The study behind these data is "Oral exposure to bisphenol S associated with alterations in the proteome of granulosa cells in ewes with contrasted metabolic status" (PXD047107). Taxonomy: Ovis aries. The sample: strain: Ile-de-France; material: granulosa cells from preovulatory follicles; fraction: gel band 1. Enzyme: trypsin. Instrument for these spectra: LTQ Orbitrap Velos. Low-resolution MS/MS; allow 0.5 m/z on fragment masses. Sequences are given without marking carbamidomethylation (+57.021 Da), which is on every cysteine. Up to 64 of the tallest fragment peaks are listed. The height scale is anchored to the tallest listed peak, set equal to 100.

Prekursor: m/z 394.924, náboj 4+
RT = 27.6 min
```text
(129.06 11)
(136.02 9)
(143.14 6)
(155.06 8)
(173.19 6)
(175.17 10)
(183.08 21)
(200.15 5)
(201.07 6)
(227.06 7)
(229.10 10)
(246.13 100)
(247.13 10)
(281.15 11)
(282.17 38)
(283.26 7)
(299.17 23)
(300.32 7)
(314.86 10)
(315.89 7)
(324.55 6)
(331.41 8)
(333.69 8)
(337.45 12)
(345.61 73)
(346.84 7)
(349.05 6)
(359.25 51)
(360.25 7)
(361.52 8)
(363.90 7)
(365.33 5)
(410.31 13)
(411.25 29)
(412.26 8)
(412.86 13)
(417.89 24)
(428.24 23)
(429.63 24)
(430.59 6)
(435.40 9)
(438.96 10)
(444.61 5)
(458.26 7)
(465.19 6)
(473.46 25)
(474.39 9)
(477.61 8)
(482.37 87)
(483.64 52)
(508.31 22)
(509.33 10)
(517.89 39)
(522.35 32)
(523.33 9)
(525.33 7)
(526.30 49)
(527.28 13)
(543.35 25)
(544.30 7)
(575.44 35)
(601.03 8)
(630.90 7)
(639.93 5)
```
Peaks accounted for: -
Possible peptides: none found